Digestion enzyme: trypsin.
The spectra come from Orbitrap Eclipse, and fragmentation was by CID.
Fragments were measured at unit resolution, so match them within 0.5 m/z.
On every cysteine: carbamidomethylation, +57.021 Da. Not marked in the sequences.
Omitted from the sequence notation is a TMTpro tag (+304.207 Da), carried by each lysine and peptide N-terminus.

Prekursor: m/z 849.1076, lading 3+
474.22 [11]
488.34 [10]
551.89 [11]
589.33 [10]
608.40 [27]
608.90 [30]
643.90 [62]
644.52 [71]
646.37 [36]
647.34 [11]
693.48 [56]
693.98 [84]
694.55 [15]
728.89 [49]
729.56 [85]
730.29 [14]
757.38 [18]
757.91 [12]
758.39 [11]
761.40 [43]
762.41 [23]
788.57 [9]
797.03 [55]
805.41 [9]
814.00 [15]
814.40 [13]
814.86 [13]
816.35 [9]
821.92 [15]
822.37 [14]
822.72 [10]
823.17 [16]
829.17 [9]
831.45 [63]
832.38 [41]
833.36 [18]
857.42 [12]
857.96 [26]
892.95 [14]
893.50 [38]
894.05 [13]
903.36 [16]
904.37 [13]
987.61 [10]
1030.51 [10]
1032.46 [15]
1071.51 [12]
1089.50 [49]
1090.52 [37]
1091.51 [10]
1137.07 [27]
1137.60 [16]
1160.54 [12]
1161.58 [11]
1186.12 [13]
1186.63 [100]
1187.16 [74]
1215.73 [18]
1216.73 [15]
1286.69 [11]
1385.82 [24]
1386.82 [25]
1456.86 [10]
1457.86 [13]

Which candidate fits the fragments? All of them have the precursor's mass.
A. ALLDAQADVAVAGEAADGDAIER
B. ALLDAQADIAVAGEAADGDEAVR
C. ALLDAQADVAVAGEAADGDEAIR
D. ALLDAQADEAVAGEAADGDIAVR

Choice B (ALLDAQADIAVAGEAADGDEAVR). Totals of matched b and y ions: 4 for A, 15 for B, 4 for C and 3 for D.

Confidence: high
Labelled peaks: 474.22 [y4], 589.33 [y5], 643.90 [b10++], 646.37 [y6], 647.34 [y6 M+1], 693.48 [b11++], 728.89 [b12++], 757.38 [b13++], 761.40 [y7], 762.41 [y7 M+1], 788.57 [b5], 814.40 [y8-H2O], 821.92 [b14++], 832.38 [y8], 833.36 [y8 M+1], 857.96 [b15++], 892.95 [b16++], 903.36 [y9], 987.61 [b7], 1032.46 [y10], 1071.51 [y11-H2O], 1089.50 [y11], 1090.52 [y11 M+1], 1160.54 [y12], 1186.12 [b22++], 1215.73 [b9], 1216.73 [b9 M+1], 1286.69 [b10], 1385.82 [b11], 1386.82 [b11 M+1], 1456.86 [b12]